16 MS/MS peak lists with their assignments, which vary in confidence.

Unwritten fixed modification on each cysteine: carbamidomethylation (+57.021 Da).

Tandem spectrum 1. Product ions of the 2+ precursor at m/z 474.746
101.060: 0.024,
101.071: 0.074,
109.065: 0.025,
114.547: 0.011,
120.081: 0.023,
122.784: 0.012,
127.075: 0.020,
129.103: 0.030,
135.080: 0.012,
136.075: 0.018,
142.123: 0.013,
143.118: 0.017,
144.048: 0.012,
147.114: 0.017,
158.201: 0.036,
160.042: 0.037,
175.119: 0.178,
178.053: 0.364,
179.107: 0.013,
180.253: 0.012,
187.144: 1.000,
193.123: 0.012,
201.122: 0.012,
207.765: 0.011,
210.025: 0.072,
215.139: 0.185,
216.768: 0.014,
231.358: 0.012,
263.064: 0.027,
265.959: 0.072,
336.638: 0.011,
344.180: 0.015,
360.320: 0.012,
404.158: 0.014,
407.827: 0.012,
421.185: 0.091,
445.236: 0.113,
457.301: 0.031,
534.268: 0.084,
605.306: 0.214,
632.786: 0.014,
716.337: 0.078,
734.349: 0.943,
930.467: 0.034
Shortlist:
#1 TIEALMDR, 99%
Peak assignments:
101.060: 0.024 n/a,
101.071: 0.074 n/a,
109.065: 0.025 n/a,
114.547: 0.011 n/a,
120.081: 0.023 n/a,
122.784: 0.012 n/a,
127.075: 0.020 n/a,
129.103: 0.030 n/a,
135.080: 0.012 n/a,
136.075: 0.018 n/a,
142.123: 0.013 n/a,
143.118: 0.017 n/a,
144.048: 0.012 n/a,
147.114: 0.017 n/a,
158.201: 0.036 n/a,
160.042: 0.037 n/a,
175.119: 0.178 y1,
178.053: 0.364 n/a,
179.107: 0.013 n/a,
180.253: 0.012 n/a,
187.144: 1.000 a2,
193.123: 0.012 n/a,
201.122: 0.012 n/a,
207.765: 0.011 n/a,
210.025: 0.072 n/a,
215.139: 0.185 b2,
216.768: 0.014 n/a,
231.358: 0.012 n/a,
263.064: 0.027 n/a,
265.959: 0.072 n/a,
336.638: 0.011 n/a,
344.180: 0.015 b3,
360.320: 0.012 n/a,
404.158: 0.014 y3-NH3,
407.827: 0.012 n/a,
421.185: 0.091 y3,
445.236: 0.113 n/a,
457.301: 0.031 n/a,
534.268: 0.084 y4,
605.306: 0.214 y5,
632.786: 0.014 n/a,
716.337: 0.078 y6-H2O,
734.349: 0.943 y6,
930.467: 0.034 n/a

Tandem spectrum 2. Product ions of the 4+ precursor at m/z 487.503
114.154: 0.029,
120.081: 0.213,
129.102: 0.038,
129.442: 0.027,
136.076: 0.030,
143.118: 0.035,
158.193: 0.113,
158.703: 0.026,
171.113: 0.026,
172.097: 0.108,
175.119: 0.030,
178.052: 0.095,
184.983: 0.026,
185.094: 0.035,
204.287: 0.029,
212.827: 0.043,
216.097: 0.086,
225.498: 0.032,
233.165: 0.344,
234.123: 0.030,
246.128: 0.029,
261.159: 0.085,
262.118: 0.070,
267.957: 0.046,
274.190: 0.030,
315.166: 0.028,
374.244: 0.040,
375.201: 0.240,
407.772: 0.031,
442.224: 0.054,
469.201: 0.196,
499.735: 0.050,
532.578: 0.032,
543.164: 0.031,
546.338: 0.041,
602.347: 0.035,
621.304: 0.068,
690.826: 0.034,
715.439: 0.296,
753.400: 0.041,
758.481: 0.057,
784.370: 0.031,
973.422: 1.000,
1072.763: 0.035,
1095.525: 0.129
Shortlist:
#1 GFGHIGIAVPDVYSACKR, 90%
Peak assignments:
114.154: 0.029 n/a,
120.081: 0.213 F immonium,
129.102: 0.038 n/a,
129.442: 0.027 n/a,
136.076: 0.030 Y immonium,
143.118: 0.035 n/a,
158.193: 0.113 n/a,
158.703: 0.026 n/a,
171.113: 0.026 n/a,
172.097: 0.108 n/a,
175.119: 0.030 y1,
178.052: 0.095 n/a,
184.983: 0.026 n/a,
185.094: 0.035 n/a,
204.287: 0.029 n/a,
212.827: 0.043 n/a,
216.097: 0.086 n/a,
225.498: 0.032 n/a,
233.165: 0.344 n/a,
234.123: 0.030 a3,
246.128: 0.029 n/a,
261.159: 0.085 n/a,
262.118: 0.070 b3,
267.957: 0.046 n/a,
274.190: 0.030 n/a,
315.166: 0.028 n/a,
374.244: 0.040 n/a,
375.201: 0.240 n/a,
407.772: 0.031 n/a,
442.224: 0.054 y7++,
469.201: 0.196 n/a,
499.735: 0.050 y8++,
532.578: 0.032 n/a,
543.164: 0.031 n/a,
546.338: 0.041 n/a,
602.347: 0.035 n/a,
621.304: 0.068 y5,
690.826: 0.034 n/a,
715.439: 0.296 n/a,
753.400: 0.041 b8,
758.481: 0.057 n/a,
784.370: 0.031 y6,
973.422: 1.000 n/a,
1072.763: 0.035 n/a,
1095.525: 0.129 y9

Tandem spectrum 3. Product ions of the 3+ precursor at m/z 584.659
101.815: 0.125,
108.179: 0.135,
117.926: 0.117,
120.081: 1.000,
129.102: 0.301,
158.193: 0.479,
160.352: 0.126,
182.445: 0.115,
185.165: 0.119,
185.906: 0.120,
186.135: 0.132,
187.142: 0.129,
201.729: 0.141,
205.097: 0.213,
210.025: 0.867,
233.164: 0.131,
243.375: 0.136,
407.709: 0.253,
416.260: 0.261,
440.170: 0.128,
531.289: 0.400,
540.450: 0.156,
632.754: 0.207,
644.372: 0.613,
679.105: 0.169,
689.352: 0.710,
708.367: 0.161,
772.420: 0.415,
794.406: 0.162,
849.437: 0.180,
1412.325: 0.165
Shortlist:
#1 APTLPGSAATLQLDGLAR, 60%
#2 something else, 40%
Peak assignments:
101.815: 0.125 n/a,
108.179: 0.135 n/a,
117.926: 0.117 n/a,
120.081: 1.000 n/a,
129.102: 0.301 n/a,
158.193: 0.479 n/a,
160.352: 0.126 n/a,
182.445: 0.115 n/a,
185.165: 0.119 n/a,
185.906: 0.120 n/a,
186.135: 0.132 n/a,
187.142: 0.129 n/a,
201.729: 0.141 n/a,
205.097: 0.213 n/a,
210.025: 0.867 n/a,
233.164: 0.131 n/a,
243.375: 0.136 n/a,
407.709: 0.253 n/a,
416.260: 0.261 y4,
440.170: 0.128 n/a,
531.289: 0.400 y5,
540.450: 0.156 n/a,
632.754: 0.207 n/a,
644.372: 0.613 y6,
679.105: 0.169 n/a,
689.352: 0.710 n/a,
708.367: 0.161 n/a,
772.420: 0.415 y7,
794.406: 0.162 n/a,
849.437: 0.180 b10-H2O,
1412.325: 0.165 n/a

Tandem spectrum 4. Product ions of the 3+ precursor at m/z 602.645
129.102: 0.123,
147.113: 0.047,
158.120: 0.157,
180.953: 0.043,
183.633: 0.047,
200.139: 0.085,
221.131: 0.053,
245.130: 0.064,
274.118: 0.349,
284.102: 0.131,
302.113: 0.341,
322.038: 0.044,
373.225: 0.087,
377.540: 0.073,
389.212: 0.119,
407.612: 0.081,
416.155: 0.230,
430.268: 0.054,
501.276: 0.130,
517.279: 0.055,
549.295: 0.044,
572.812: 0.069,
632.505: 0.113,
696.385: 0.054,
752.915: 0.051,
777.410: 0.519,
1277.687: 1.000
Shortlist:
#1 DWNIPFKQPSYPSVK, 99%
Peak assignments:
129.102: 0.123 y1-H2O,
147.113: 0.047 y1,
158.120: 0.157 n/a,
180.953: 0.043 n/a,
183.633: 0.047 n/a,
200.139: 0.085 n/a,
221.131: 0.053 n/a,
245.130: 0.064 int(PF),
274.118: 0.349 a2,
284.102: 0.131 b2-H2O,
302.113: 0.341 b2,
322.038: 0.044 n/a,
373.225: 0.087 int(PFK),
377.540: 0.073 n/a,
389.212: 0.119 y7++,
407.612: 0.081 n/a,
416.155: 0.230 b3,
430.268: 0.054 y4,
501.276: 0.130 n/a,
517.279: 0.055 y9++,
549.295: 0.044 n/a,
572.812: 0.069 n/a,
632.505: 0.113 n/a,
696.385: 0.054 n/a,
752.915: 0.051 y13++,
777.410: 0.519 y7,
1277.687: 1.000 y11

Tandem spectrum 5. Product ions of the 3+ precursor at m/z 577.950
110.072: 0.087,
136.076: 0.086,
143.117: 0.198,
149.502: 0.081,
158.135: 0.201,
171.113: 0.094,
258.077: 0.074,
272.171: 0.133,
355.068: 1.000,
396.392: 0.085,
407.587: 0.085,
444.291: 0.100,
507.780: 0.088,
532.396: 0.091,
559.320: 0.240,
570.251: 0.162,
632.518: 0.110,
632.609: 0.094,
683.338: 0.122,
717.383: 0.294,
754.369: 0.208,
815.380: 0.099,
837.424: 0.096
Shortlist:
#1 HMGLMLATCSADGIVR, 90%
Peak assignments:
110.072: 0.087 H immonium,
136.076: 0.086 n/a,
143.117: 0.198 n/a,
149.502: 0.081 n/a,
158.135: 0.201 n/a,
171.113: 0.094 n/a,
258.077: 0.074 n/a,
272.171: 0.133 n/a,
355.068: 1.000 n/a,
396.392: 0.085 n/a,
407.587: 0.085 n/a,
444.291: 0.100 y4,
507.780: 0.088 n/a,
532.396: 0.091 n/a,
559.320: 0.240 y5,
570.251: 0.162 b5,
632.518: 0.110 n/a,
632.609: 0.094 n/a,
683.338: 0.122 b6,
717.383: 0.294 y7,
754.369: 0.208 b7,
815.380: 0.099 n/a,
837.424: 0.096 b8-H2O

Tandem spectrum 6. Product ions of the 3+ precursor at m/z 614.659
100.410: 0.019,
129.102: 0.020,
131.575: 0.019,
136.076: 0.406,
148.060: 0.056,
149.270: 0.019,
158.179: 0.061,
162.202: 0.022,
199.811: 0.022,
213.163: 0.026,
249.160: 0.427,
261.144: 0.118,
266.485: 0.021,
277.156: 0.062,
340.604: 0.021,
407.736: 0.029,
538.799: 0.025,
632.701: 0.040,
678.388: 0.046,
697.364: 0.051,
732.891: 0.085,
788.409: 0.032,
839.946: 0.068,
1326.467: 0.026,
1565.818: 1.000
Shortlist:
#1 YLTAEETDKIINYLR, 90%
Peak assignments:
100.410: 0.019 n/a,
129.102: 0.020 n/a,
131.575: 0.019 n/a,
136.076: 0.406 Y immonium,
148.060: 0.056 n/a,
149.270: 0.019 n/a,
158.179: 0.061 n/a,
162.202: 0.022 n/a,
199.811: 0.022 n/a,
213.163: 0.026 n/a,
249.160: 0.427 a2,
261.144: 0.118 n/a,
266.485: 0.021 n/a,
277.156: 0.062 b2,
340.604: 0.021 n/a,
407.736: 0.029 n/a,
538.799: 0.025 n/a,
632.701: 0.040 n/a,
678.388: 0.046 y5,
697.364: 0.051 y11++,
732.891: 0.085 y12++,
788.409: 0.032 n/a,
839.946: 0.068 y14++,
1326.467: 0.026 n/a,
1565.818: 1.000 y13

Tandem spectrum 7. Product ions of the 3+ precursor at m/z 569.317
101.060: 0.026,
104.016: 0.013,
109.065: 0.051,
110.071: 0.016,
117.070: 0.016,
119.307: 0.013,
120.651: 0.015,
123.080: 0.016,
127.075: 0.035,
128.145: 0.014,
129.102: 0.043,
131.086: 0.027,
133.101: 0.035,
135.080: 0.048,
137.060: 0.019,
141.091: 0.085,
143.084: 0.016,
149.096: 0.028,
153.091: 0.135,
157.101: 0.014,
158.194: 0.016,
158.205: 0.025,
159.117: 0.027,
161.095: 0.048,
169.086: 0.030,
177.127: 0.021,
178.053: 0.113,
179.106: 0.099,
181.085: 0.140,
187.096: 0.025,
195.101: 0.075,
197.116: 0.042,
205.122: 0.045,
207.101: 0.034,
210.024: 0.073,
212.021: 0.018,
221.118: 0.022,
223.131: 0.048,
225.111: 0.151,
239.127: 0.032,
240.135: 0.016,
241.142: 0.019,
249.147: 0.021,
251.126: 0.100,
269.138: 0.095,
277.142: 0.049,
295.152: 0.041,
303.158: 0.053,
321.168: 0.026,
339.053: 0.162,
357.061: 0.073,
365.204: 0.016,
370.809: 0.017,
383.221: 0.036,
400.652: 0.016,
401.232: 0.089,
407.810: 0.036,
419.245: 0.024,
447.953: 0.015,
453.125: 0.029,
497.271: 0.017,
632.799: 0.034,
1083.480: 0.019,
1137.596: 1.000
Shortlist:
#1 KKYLSSFSDLKPHR, 60%
#2 something else, 40%
Peak assignments:
101.060: 0.026 n/a,
104.016: 0.013 n/a,
109.065: 0.051 n/a,
110.071: 0.016 H immonium,
117.070: 0.016 n/a,
119.307: 0.013 n/a,
120.651: 0.015 n/a,
123.080: 0.016 n/a,
127.075: 0.035 n/a,
128.145: 0.014 n/a,
129.102: 0.043 b2++,
131.086: 0.027 n/a,
133.101: 0.035 n/a,
135.080: 0.048 n/a,
137.060: 0.019 n/a,
141.091: 0.085 n/a,
143.084: 0.016 n/a,
149.096: 0.028 n/a,
153.091: 0.135 n/a,
157.101: 0.014 n/a,
158.194: 0.016 n/a,
158.205: 0.025 n/a,
159.117: 0.027 n/a,
161.095: 0.048 n/a,
169.086: 0.030 n/a,
177.127: 0.021 n/a,
178.053: 0.113 n/a,
179.106: 0.099 n/a,
181.085: 0.140 n/a,
187.096: 0.025 n/a,
195.101: 0.075 n/a,
197.116: 0.042 n/a,
205.122: 0.045 y3++,
207.101: 0.034 n/a,
210.024: 0.073 n/a,
212.021: 0.018 n/a,
221.118: 0.022 n/a,
223.131: 0.048 n/a,
225.111: 0.151 n/a,
239.127: 0.032 n/a,
240.135: 0.016 n/a,
241.142: 0.019 n/a,
249.147: 0.021 n/a,
251.126: 0.100 n/a,
269.138: 0.095 n/a,
277.142: 0.049 n/a,
295.152: 0.041 y2-NH3,
303.158: 0.053 n/a,
321.168: 0.026 n/a,
339.053: 0.162 n/a,
357.061: 0.073 n/a,
365.204: 0.016 n/a,
370.809: 0.017 n/a,
383.221: 0.036 y6++,
400.652: 0.016 n/a,
401.232: 0.089 n/a,
407.810: 0.036 n/a,
419.245: 0.024 n/a,
447.953: 0.015 n/a,
453.125: 0.029 n/a,
497.271: 0.017 n/a,
632.799: 0.034 n/a,
1083.480: 0.019 n/a,
1137.596: 1.000 n/a

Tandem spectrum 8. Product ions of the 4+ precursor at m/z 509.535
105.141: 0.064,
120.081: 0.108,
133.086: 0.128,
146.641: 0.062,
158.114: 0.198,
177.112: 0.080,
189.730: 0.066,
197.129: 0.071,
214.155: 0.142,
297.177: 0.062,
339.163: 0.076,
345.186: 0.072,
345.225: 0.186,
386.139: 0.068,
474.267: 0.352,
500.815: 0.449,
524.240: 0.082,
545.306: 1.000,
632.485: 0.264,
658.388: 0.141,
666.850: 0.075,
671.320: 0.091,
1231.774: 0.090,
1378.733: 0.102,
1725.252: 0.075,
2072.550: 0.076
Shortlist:
#1 QLLDDHKDVVTLLAEGLR, 60%
#2 something else, 40%
Peak assignments:
105.141: 0.064 n/a,
120.081: 0.108 n/a,
133.086: 0.128 n/a,
146.641: 0.062 n/a,
158.114: 0.198 n/a,
177.112: 0.080 n/a,
189.730: 0.066 n/a,
197.129: 0.071 n/a,
214.155: 0.142 a2,
297.177: 0.062 n/a,
339.163: 0.076 n/a,
345.186: 0.072 n/a,
345.225: 0.186 y3,
386.139: 0.068 n/a,
474.267: 0.352 y4,
500.815: 0.449 n/a,
524.240: 0.082 n/a,
545.306: 1.000 y5,
632.485: 0.264 n/a,
658.388: 0.141 y6,
666.850: 0.075 n/a,
671.320: 0.091 n/a,
1231.774: 0.090 n/a,
1378.733: 0.102 n/a,
1725.252: 0.075 n/a,
2072.550: 0.076 n/a

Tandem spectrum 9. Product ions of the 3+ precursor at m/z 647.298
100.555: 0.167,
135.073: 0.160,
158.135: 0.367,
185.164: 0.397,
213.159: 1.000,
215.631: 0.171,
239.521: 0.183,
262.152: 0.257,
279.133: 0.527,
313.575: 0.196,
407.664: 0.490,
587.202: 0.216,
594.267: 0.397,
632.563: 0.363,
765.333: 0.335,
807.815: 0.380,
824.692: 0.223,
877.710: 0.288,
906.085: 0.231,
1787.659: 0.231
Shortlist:
#1 VIIPFSGWCDGNSNMSR, 90%
Peak assignments:
100.555: 0.167 n/a,
135.073: 0.160 n/a,
158.135: 0.367 n/a,
185.164: 0.397 a2,
213.159: 1.000 b2,
215.631: 0.171 n/a,
239.521: 0.183 n/a,
262.152: 0.257 y2,
279.133: 0.527 n/a,
313.575: 0.196 n/a,
407.664: 0.490 n/a,
587.202: 0.216 n/a,
594.267: 0.397 y5,
632.563: 0.363 n/a,
765.333: 0.335 y7,
807.815: 0.380 y14++,
824.692: 0.223 n/a,
877.710: 0.288 n/a,
906.085: 0.231 n/a,
1787.659: 0.231 n/a

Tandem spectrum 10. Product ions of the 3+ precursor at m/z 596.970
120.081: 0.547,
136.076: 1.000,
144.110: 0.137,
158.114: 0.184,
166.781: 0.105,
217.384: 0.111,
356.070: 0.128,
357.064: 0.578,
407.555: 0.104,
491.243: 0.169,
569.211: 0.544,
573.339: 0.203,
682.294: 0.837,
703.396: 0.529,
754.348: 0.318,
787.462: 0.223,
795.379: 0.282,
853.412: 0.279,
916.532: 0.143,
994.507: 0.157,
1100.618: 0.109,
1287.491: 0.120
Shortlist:
#1 DHMGQLLYQLVQSEK, 90%
Peak assignments:
120.081: 0.547 n/a,
136.076: 1.000 Y immonium,
144.110: 0.137 n/a,
158.114: 0.184 n/a,
166.781: 0.105 n/a,
217.384: 0.111 n/a,
356.070: 0.128 n/a,
357.064: 0.578 n/a,
407.555: 0.104 n/a,
491.243: 0.169 y4,
569.211: 0.544 b5,
573.339: 0.203 n/a,
682.294: 0.837 b6,
703.396: 0.529 y6,
754.348: 0.318 n/a,
787.462: 0.223 n/a,
795.379: 0.282 b7,
853.412: 0.279 n/a,
916.532: 0.143 n/a,
994.507: 0.157 y8,
1100.618: 0.109 n/a,
1287.491: 0.120 n/a

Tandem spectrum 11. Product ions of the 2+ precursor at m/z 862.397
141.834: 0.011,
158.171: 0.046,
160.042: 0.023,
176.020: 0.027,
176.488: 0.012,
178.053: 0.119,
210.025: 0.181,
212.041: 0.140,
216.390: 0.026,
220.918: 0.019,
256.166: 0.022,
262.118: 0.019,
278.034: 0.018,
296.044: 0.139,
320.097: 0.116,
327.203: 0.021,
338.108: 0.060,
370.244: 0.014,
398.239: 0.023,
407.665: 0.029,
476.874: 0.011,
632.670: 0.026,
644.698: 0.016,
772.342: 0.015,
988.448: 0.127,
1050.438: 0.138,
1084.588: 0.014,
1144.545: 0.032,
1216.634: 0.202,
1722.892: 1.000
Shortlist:
#1 FALFDEQHREEM(ox)R, 60%
#2 something else, 40%
Peak assignments:
141.834: 0.011 n/a,
158.171: 0.046 n/a,
160.042: 0.023 n/a,
176.020: 0.027 n/a,
176.488: 0.012 n/a,
178.053: 0.119 n/a,
210.025: 0.181 n/a,
212.041: 0.140 n/a,
216.390: 0.026 n/a,
220.918: 0.019 n/a,
256.166: 0.022 n/a,
262.118: 0.019 n/a,
278.034: 0.018 n/a,
296.044: 0.139 n/a,
320.097: 0.116 n/a,
327.203: 0.021 n/a,
338.108: 0.060 n/a,
370.244: 0.014 n/a,
398.239: 0.023 n/a,
407.665: 0.029 n/a,
476.874: 0.011 n/a,
632.670: 0.026 n/a,
644.698: 0.016 n/a,
772.342: 0.015 n/a,
988.448: 0.127 b8,
1050.438: 0.138 n/a,
1084.588: 0.014 n/a,
1144.545: 0.032 b9,
1216.634: 0.202 n/a,
1722.892: 1.000 n/a

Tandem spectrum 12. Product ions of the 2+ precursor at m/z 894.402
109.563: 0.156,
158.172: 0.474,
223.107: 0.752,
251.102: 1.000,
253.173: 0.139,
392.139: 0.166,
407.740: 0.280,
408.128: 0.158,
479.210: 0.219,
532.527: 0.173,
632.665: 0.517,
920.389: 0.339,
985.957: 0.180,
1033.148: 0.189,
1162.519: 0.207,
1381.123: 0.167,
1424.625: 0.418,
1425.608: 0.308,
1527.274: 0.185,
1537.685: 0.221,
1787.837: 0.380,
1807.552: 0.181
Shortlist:
#1 SYIDFEIEQEETER, 90%
Peak assignments:
109.563: 0.156 n/a,
158.172: 0.474 n/a,
223.107: 0.752 a2,
251.102: 1.000 b2,
253.173: 0.139 n/a,
392.139: 0.166 n/a,
407.740: 0.280 n/a,
408.128: 0.158 n/a,
479.210: 0.219 b4,
532.527: 0.173 n/a,
632.665: 0.517 n/a,
920.389: 0.339 y7,
985.957: 0.180 n/a,
1033.148: 0.189 n/a,
1162.519: 0.207 y9,
1381.123: 0.167 n/a,
1424.625: 0.418 y11,
1425.608: 0.308 n/a,
1527.274: 0.185 n/a,
1537.685: 0.221 y12,
1787.837: 0.380 n/a,
1807.552: 0.181 n/a

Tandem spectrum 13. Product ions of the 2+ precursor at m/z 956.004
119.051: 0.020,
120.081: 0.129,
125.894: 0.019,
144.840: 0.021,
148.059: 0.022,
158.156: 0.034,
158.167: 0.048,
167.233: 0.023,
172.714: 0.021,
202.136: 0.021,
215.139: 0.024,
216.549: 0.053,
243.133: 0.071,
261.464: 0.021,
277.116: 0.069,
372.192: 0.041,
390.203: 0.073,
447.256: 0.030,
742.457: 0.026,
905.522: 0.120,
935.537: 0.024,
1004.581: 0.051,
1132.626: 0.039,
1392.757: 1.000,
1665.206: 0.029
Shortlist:
#1 ELFEPYGAVYQINVLR, 90%
Peak assignments:
119.051: 0.020 n/a,
120.081: 0.129 F immonium,
125.894: 0.019 n/a,
144.840: 0.021 n/a,
148.059: 0.022 n/a,
158.156: 0.034 n/a,
158.167: 0.048 n/a,
167.233: 0.023 n/a,
172.714: 0.021 n/a,
202.136: 0.021 n/a,
215.139: 0.024 a2,
216.549: 0.053 n/a,
243.133: 0.071 b2,
261.464: 0.021 n/a,
277.116: 0.069 int(FE),
372.192: 0.041 b3-H2O,
390.203: 0.073 b3,
447.256: 0.030 n/a,
742.457: 0.026 y6,
905.522: 0.120 y7,
935.537: 0.024 n/a,
1004.581: 0.051 y8,
1132.626: 0.039 y10,
1392.757: 1.000 y12,
1665.206: 0.029 n/a

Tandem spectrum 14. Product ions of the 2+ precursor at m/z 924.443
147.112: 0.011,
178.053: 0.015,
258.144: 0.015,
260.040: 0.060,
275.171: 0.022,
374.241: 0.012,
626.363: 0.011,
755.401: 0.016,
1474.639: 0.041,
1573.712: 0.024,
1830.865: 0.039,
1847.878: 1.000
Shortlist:
#1 RGDALIEMESEQDVQK, 90%
Peak assignments:
147.112: 0.011 y1,
178.053: 0.015 n/a,
258.144: 0.015 y2-NH3,
260.040: 0.060 n/a,
275.171: 0.022 y2,
374.241: 0.012 y3,
626.363: 0.011 b6,
755.401: 0.016 b7,
1474.639: 0.041 b13,
1573.712: 0.024 b14,
1830.865: 0.039 n/a,
1847.878: 1.000 parent

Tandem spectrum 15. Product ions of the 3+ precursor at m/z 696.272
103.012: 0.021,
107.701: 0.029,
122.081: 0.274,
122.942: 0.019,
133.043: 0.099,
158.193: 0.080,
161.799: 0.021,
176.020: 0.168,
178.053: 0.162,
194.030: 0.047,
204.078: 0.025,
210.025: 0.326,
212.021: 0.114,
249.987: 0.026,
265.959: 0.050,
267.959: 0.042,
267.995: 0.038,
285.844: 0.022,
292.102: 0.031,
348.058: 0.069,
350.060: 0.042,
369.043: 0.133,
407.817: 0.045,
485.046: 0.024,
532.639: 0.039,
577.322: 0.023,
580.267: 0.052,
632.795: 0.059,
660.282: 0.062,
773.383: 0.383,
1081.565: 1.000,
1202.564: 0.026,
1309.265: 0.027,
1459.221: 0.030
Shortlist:
#1 CANCFDCPGCMHTLSTR, 60%
#2 something else, 40%
Peak assignments:
103.012: 0.021 n/a,
107.701: 0.029 n/a,
122.081: 0.274 n/a,
122.942: 0.019 n/a,
133.043: 0.099 a1,
158.193: 0.080 n/a,
161.799: 0.021 n/a,
176.020: 0.168 n/a,
178.053: 0.162 n/a,
194.030: 0.047 n/a,
204.078: 0.025 a2,
210.025: 0.326 n/a,
212.021: 0.114 n/a,
249.987: 0.026 n/a,
265.959: 0.050 n/a,
267.959: 0.042 n/a,
267.995: 0.038 n/a,
285.844: 0.022 n/a,
292.102: 0.031 n/a,
348.058: 0.069 n/a,
350.060: 0.042 n/a,
369.043: 0.133 n/a,
407.817: 0.045 n/a,
485.046: 0.024 n/a,
532.639: 0.039 n/a,
577.322: 0.023 y5,
580.267: 0.052 y10++,
632.795: 0.059 n/a,
660.282: 0.062 y11++,
773.383: 0.383 n/a,
1081.565: 1.000 n/a,
1202.564: 0.026 n/a,
1309.265: 0.027 n/a,
1459.221: 0.030 n/a

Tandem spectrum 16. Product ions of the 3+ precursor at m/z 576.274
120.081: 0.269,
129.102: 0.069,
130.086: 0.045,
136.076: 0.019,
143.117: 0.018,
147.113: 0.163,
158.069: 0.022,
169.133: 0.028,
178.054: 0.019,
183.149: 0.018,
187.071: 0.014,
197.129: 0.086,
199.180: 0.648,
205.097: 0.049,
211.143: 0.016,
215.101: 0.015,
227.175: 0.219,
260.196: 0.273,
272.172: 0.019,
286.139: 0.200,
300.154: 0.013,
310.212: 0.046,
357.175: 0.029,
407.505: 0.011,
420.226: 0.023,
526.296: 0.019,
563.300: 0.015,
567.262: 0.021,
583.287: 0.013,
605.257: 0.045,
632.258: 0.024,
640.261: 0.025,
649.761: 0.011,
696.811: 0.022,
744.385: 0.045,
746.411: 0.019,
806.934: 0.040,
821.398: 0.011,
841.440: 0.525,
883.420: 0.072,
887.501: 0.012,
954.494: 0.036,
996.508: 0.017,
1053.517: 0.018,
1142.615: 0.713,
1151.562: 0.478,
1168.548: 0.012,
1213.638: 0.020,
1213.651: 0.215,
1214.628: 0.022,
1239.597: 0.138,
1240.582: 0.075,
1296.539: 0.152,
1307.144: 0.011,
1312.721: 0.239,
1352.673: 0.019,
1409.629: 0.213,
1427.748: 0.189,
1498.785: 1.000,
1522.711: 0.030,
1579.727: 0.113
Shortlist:
#1 FGILSNCNHTYCLK, 99%
Peak assignments:
120.081: 0.269 F immonium,
129.102: 0.069 y1-H2O,
130.086: 0.045 y1-NH3,
136.076: 0.019 Y immonium,
143.117: 0.018 n/a,
147.113: 0.163 y1,
158.069: 0.022 n/a,
169.133: 0.028 n/a,
178.054: 0.019 n/a,
183.149: 0.018 n/a,
187.071: 0.014 n/a,
197.129: 0.086 n/a,
199.180: 0.648 n/a,
205.097: 0.049 b2,
211.143: 0.016 n/a,
215.101: 0.015 n/a,
227.175: 0.219 n/a,
260.196: 0.273 y2,
272.172: 0.019 n/a,
286.139: 0.200 n/a,
300.154: 0.013 n/a,
310.212: 0.046 n/a,
357.175: 0.029 n/a,
407.505: 0.011 n/a,
420.226: 0.023 y3,
526.296: 0.019 n/a,
563.300: 0.015 n/a,
567.262: 0.021 n/a,
583.287: 0.013 y4,
605.257: 0.045 y9++,
632.258: 0.024 n/a,
640.261: 0.025 y10-NH3++,
649.761: 0.011 n/a,
696.811: 0.022 y11-NH3++,
744.385: 0.045 n/a,
746.411: 0.019 n/a,
806.934: 0.040 n/a,
821.398: 0.011 y6,
841.440: 0.525 n/a,
883.420: 0.072 n/a,
887.501: 0.012 n/a,
954.494: 0.036 n/a,
996.508: 0.017 n/a,
1053.517: 0.018 n/a,
1142.615: 0.713 n/a,
1151.562: 0.478 n/a,
1168.548: 0.012 n/a,
1213.638: 0.020 n/a,
1213.651: 0.215 n/a,
1214.628: 0.022 n/a,
1239.597: 0.138 n/a,
1240.582: 0.075 n/a,
1296.539: 0.152 y10,
1307.144: 0.011 n/a,
1312.721: 0.239 n/a,
1352.673: 0.019 n/a,
1409.629: 0.213 y11,
1427.748: 0.189 n/a,
1498.785: 1.000 n/a,
1522.711: 0.030 y12,
1579.727: 0.113 y13

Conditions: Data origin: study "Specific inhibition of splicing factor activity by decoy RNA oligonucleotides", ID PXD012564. Sample origin: Homo sapiens. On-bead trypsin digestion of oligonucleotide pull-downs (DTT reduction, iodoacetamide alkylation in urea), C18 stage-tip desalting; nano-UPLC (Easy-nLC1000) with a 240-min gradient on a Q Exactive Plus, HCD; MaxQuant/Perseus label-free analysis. Proteolysis: trypsin. Fragment peaks have been charge-reduced to 1+ wherever their charge could be determined.